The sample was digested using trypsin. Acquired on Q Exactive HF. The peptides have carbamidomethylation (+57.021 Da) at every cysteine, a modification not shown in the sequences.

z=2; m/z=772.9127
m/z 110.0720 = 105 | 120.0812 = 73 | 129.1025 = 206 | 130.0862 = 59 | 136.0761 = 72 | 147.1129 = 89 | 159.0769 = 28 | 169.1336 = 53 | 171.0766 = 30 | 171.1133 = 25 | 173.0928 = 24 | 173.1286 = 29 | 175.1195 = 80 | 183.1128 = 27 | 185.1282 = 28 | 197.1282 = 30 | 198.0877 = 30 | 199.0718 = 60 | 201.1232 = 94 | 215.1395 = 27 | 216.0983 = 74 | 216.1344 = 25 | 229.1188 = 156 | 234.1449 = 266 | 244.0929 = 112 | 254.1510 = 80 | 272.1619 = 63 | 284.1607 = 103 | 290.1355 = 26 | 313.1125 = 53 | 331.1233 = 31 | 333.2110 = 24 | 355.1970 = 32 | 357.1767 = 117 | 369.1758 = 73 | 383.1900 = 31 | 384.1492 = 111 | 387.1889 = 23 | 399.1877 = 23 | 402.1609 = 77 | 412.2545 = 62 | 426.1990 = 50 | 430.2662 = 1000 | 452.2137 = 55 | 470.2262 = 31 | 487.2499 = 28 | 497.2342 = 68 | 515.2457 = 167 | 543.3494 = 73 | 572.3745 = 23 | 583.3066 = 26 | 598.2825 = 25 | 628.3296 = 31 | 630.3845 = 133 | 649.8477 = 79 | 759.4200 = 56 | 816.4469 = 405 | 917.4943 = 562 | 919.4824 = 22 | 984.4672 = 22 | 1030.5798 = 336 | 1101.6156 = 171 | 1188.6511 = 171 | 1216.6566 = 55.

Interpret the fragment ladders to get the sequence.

The neutral mass of the precursor (m/z 772.9127, 2+) is 1543.811 Da.

Start at 19.018 (water plus a proton) and follow the y series from the C-terminus:
y1 147.1129: +128.0951 = K
y2 234.1449: +87.0320 = S
y3 333.2110: +99.0661 = V
y4 430.2662: +97.0552 = P
y5 543.3494: +113.0832 = L/I
y6 630.3845: +87.0351 = S
y7 759.4200: +129.0355 = E
y8 816.4469: +57.0269 = G
y9 917.4943: +101.0474 = T
y10 1030.5798: +113.0855 = L/I
y11 1101.6156: +71.0358 = A
y12 1188.6511: +87.0355 = S
Delta (MH+ - last y): 356.17 = an unread stretch

With a proton (1.007) as the starting point, the b ladder from the N-terminus reads:
b2 229.1188: +228.1115 = possibly D + L/I, or E + V, or M + P (order not shown)
b3 357.1767: +128.0579 = Q
b5 515.2457: +158.0690 = possibly A + S, or G + T (order not shown)
b6 628.3296: +113.0839 = L/I

Together the steps give {228.1115}QSALTGESLPVSK, with each open stretch written as its mass. Each L may be isoleucine.

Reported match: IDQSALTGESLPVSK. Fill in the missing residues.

The gap of 228.1115 is ID, calculated 228.111.
Its calculated mass is 1543.809 Da, and the precursor gives 1543.811.

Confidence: high, 99%
Interpreted peaks: 129.1025 is y1-H2O, 130.0862 is y1-NH3, 147.1129 is y1, 159.0769 is SA internal, 169.1336 is PV-CO internal, 185.1282 is AL internal, 197.1282 is PV internal, 198.0877 is QS-H2O internal, 201.1232 is a2, 215.1395 is LT internal, 216.0983 is QS internal, 216.1344 is y2-H2O, 229.1188 is b2, 234.1449 is y2, 244.0929 is DQ internal, 254.1510 is SAL-H2O internal, 272.1619 is SAL internal, 284.1607 is PVS internal, 313.1125 is DQS-H2O internal, 331.1233 is DQS internal, 333.2110 is y3, 357.1767 is b3, 387.1889 is GESL internal, 402.1609 is DQSA internal, 412.2545 is y4-H2O, 426.1990 is b4-H2O, 430.2662 is y4, 487.2499 is a5, 497.2342 is b5-H2O, 515.2457 is b5, 543.3494 is y5, 628.3296 is b6, 630.3845 is y6, 649.8477 is y13-H2O++, 759.4200 is y7, 816.4469 is y8, 917.4943 is y9, 984.4672 is b10-H2O, 1030.5798 is y10, 1101.6156 is y11, 1188.6511 is y12